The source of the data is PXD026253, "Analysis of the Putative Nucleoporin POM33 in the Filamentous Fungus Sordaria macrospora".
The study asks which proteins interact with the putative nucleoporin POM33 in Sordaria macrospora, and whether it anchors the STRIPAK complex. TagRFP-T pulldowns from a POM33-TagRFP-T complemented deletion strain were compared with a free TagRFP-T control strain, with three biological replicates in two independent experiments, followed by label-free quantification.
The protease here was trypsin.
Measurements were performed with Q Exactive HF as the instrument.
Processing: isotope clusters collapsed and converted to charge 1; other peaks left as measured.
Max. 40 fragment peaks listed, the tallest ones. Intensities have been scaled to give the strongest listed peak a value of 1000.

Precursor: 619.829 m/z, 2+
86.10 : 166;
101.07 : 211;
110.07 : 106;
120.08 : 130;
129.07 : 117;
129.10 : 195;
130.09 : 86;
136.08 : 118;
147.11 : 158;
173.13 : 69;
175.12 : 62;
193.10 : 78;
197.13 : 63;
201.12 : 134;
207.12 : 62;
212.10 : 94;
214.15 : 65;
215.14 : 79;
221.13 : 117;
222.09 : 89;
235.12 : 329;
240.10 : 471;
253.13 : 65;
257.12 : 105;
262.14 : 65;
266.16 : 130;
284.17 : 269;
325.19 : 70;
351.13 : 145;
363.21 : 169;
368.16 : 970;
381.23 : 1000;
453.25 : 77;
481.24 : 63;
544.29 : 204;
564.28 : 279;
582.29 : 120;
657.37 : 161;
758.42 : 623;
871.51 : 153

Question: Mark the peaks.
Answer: y1 +K = 147.11, y2 +H = 284.17, y3 +P = 381.23, y4 +Y = 544.29, y5 +L = 657.37, y6 +T = 758.42, y7 +I = 871.51, b2 +[-17.0265]-QQ = 240.10, b3 +Q = 368.16, b4 +I = 481.24, b5 +T = 582.29, y1-H2O = 129.10, y1-NH3 = 130.09, y2-H2O = 266.16, y3-H2O = 363.21, b2-H2O = 222.09, b3-NH3 = 351.13, b5-H2O = 564.28, a2 = 212.10, a4 = 453.25, IT-H2O internal = 197.13, PH-CO internal = 207.12, IT internal = 215.14, PH internal = 235.12, QQ internal = 257.12, imm L/I = 86.10, imm Q = 101.07, imm H = 110.07, imm Y = 136.08

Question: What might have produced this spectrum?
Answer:
  [-17.0265]-QQQITLYPHK (confidence 99%)

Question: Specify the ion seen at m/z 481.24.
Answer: The identity of the m/z 481.24 peak is b4: the first 4 residues (QQQI), charge 1+.

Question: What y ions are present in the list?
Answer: y1, y2, y3, y4, y5, y6 and y7.